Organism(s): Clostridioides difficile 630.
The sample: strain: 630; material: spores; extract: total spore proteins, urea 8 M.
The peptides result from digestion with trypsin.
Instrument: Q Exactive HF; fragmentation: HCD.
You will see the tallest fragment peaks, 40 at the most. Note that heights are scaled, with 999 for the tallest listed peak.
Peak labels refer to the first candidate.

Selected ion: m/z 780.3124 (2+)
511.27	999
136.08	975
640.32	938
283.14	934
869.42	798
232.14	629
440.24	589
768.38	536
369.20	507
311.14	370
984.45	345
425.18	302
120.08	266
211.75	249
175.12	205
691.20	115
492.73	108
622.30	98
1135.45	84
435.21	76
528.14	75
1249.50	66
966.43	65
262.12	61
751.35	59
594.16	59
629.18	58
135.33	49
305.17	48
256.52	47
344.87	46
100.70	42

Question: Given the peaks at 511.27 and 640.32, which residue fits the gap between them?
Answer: Spacing 129.05 -> glutamate (E), residue mass 129.04.

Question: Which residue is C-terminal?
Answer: R = arginine.

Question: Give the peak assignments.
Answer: [(120.08, "immonium F"), (136.08, "immonium Y"), (175.12, "y1+"), (232.14, "y2+"), (262.12, "internal FN"), (283.14, "a2+"), (311.14, "b2+"), (369.20, "y3+"), (425.18, "b3+"), (435.21, "y8++"), (440.24, "y4+"), (492.73, "y9++"), (511.27, "y5+"), (528.14, "internal FNC(+47.98)D"), (622.30, "y6-H2O+"), (640.32, "y6+"), (691.20, "b5+"), (751.35, "y7-NH3+"), (768.38, "y7+"), (869.42, "y8+"), (966.43, "y9-H2O+"), (984.45, "y9+"), (1135.45, "y10+"), (1249.50, "y11+")]

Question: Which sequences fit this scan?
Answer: YFNC(+47.98)DTQEAAHGR (0.90)

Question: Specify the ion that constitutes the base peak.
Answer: mz=511.27; ion=y5+; description=the last 5 residues (AAHGR), charge 1+

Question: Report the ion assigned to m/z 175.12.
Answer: That's y1+ at m/z 175.12, in other words the last residue (R), charge 1+.

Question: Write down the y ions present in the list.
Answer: y1, y2, y3, y4, y5, y6, y7, y8, y9, y10 and y11.

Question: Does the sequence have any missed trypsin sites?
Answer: The peptide contains none.